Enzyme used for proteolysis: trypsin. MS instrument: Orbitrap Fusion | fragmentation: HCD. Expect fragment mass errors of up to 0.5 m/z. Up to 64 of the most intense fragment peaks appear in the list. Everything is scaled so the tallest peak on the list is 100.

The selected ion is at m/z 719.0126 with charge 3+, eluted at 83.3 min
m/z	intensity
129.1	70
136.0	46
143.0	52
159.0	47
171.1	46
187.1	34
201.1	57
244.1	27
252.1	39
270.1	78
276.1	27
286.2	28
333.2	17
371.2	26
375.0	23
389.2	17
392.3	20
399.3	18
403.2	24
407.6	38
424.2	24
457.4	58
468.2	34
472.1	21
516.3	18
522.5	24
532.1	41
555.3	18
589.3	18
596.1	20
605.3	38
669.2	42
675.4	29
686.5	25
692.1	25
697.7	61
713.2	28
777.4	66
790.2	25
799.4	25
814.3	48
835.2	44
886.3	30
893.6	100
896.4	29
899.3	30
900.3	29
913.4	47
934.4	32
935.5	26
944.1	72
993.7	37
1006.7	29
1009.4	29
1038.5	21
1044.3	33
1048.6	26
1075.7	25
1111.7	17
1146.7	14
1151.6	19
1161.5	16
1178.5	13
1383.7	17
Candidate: (+43.01)-PEATPFQVMIVDDHPLM(+15.99)R
Chance of being right: 70%
Observed mass: 2154.016 Da
Identified fragments: 171.1 is b3++ | 270.1 is b2 | 371.2 is y9+++ | 424.2 is b4-H2O | 522.5 is b9++ | 532.1 is y4 | 669.2 is y5 | 686.5 is b12++ | 713.2 is precursor-H2O+++ | 814.3 is b7 | 896.4 is b8-NH3 | 899.3 is y7 | 913.4 is b8 | 1044.3 is b9